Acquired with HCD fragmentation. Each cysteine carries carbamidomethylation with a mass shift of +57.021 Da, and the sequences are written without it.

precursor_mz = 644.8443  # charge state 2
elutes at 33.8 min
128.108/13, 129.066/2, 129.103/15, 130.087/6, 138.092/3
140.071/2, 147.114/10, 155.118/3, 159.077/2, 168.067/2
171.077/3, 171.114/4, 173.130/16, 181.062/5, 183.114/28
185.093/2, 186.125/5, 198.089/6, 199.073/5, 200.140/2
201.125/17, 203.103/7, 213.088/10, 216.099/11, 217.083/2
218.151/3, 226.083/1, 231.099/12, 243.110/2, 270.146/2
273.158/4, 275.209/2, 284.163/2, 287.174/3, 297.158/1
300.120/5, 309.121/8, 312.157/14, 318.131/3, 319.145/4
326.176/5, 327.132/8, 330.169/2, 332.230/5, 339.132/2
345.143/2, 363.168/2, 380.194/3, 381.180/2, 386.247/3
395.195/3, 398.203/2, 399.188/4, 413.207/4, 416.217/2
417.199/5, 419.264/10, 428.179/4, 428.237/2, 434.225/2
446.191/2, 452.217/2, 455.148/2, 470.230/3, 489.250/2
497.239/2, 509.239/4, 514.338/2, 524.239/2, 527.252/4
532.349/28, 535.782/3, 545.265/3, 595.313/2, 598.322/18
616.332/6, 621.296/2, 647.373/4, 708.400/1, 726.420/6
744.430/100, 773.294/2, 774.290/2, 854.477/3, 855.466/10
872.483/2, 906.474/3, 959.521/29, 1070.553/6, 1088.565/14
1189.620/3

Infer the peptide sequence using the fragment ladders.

Taking the precursor at m/z 644.8443 with its charge of 2+, we get a neutral mass of 1287.674 Da.

y-ion series, C-terminus onward, starting at 19.018 (water plus a proton):
y1 147.114: +128.096 = K
y2 275.209: +128.095 = K
y3 332.230: +57.021 = G
y4 419.264: +87.034 = S
y5 532.349: +113.085 = L/I
y6 647.373: +115.024 = D
y7 744.430: +97.057 = P
y8 872.483: +128.053 = Q
y9 959.521: +87.038 = S
y10 1088.565: +129.044 = E
y11 1189.620: +101.055 = T
From the last y ion to the whole peptide (MH+): 99.06 = V

b ladder from the N-terminus, baseline proton = 1.007:
b2 201.125: +200.118 = a gap that fits L/I + S, or T + V (order open)
b3 330.169: +129.044 = E
b4 417.199: +87.030 = S
b5 545.265: +128.066 = Q

The spectrum is assigned to VTESQPDLSGKK, calculated mass 1287.667 Da. The steps do not tell L from I, so the letters chosen there are not shown by the ladders.

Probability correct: 0.99
Peaks accounted for:
129.103 → y1-H2O
130.087 → y1-NH3
147.114 → y1
173.130 → a2
183.114 → b2-H2O
185.093 → PD-CO internal
186.125 → GK internal
198.089 → SQ-H2O internal
199.073 → ES-H2O internal
201.125 → b2
203.103 → TE-CO internal
213.088 → PD internal
216.099 → SQ internal
217.083 → ES internal
231.099 → TE internal
273.158 → SGK internal
275.209 → y2
300.120 → TES-H2O internal
312.157 → b3-H2O
318.131 → TES internal
327.132 → ESQ-H2O internal
330.169 → b3
332.230 → y3
345.143 → ESQ internal
399.188 → b4-H2O
413.207 → PDLS internal
417.199 → b4
419.264 → y4
428.179 → SQPD internal
428.237 → y8-NH3++
446.191 → TESQ internal
470.230 → PDLSG internal
514.338 → y5-H2O
527.252 → b5-H2O
532.349 → y5
535.782 → y10-H2O++
545.265 → b5
595.313 → y11++
598.322 → PDLSGK internal
647.373 → y6
726.420 → y7-H2O
744.430 → y7
854.477 → y8-H2O
855.466 → y8-NH3
872.483 → y8
959.521 → y9
1070.553 → y10-H2O
1088.565 → y10
1189.620 → y11